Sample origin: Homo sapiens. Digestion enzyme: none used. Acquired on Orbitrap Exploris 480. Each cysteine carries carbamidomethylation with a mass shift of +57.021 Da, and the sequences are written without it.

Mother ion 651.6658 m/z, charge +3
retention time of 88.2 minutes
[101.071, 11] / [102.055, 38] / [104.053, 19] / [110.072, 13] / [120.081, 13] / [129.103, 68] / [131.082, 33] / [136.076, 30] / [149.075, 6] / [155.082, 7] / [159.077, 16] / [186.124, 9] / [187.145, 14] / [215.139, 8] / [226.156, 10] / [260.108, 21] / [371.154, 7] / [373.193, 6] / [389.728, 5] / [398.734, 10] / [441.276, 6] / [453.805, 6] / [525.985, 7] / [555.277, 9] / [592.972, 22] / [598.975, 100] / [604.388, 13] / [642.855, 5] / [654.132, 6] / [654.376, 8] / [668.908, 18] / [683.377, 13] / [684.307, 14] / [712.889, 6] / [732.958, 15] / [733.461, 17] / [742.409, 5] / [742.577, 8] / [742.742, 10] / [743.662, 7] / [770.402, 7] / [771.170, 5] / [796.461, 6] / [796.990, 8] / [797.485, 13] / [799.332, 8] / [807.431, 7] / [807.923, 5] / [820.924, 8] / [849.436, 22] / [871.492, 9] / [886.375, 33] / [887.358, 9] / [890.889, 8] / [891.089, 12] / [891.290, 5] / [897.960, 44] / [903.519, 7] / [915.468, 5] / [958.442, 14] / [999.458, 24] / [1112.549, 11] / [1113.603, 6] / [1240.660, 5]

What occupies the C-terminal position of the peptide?
Y = tyrosine.

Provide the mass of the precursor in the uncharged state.
Result 1951.976 Da; calc: (m/z − 1.00728) × 3.

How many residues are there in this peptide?
Residues: 18.

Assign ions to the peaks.
| m/z | ion |
|---|---|
| 684.31 | y5 |
| 799.33 | y6 |
| 886.38 | y7 |
| 999.46 | y8 |
| 1112.55 | y9 |
| 1240.66 | y10 |
| 712.89 | y12^2 |
| 770.40 | y13^2 |
| 820.92 | y14^2 |
| 849.44 | y15^2 |
| 897.96 | y16^2 |
| 598.98 | y16^3 |
| 159.08 | b2 |
| 131.08 | a2 |
| 555.28 | int. PGTDLA |
| 101.07 | Imm-Q |
| 104.05 | Imm-M |
| 136.08 | Imm-Y |

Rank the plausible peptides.
SAPGTDLAKILSDMRSQY (very strong, 99%)